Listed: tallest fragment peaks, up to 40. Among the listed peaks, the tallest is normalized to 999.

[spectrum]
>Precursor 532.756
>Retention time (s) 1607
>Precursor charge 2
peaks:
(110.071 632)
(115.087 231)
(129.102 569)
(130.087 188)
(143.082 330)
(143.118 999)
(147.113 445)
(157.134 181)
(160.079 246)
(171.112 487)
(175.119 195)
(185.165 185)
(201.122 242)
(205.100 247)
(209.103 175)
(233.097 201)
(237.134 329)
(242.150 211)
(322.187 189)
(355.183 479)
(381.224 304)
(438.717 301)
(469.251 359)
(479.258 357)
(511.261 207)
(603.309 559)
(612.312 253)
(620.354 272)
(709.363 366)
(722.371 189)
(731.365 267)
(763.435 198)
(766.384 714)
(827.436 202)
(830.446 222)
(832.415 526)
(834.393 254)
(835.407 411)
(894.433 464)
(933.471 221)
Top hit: MTTQGEELR (prob. 99%)
PTMs: none; Formula: C42H73N13O17S; Explained intensity: 17%; Bonds covered: 5 of 8; Protein match: Golgin subfamily A member 4 (Golga4, Q5U4E6); Location: 441-449; Measured neutral mass: 1063.497 Da; Order not fixed by the main ion series: G5-L8
Peak assignments: 175.12 -> y1, 603.31 -> y5, 731.37 -> y6, 832.42 -> y7, 933.47 -> y8, 233.10 -> b2, 205.10 -> a2

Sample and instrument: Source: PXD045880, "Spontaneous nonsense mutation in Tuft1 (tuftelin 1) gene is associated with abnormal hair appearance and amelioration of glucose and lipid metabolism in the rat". Sample species: Rattus norvegicus. Conditions of this sample: strain: BXH6 recombinant inbred; material: liver; genotype: Tuft1 nonsense mutant. Digest: trypsin. Instrument used: Orbitrap Exploris 480. Fragmentation used: HCD.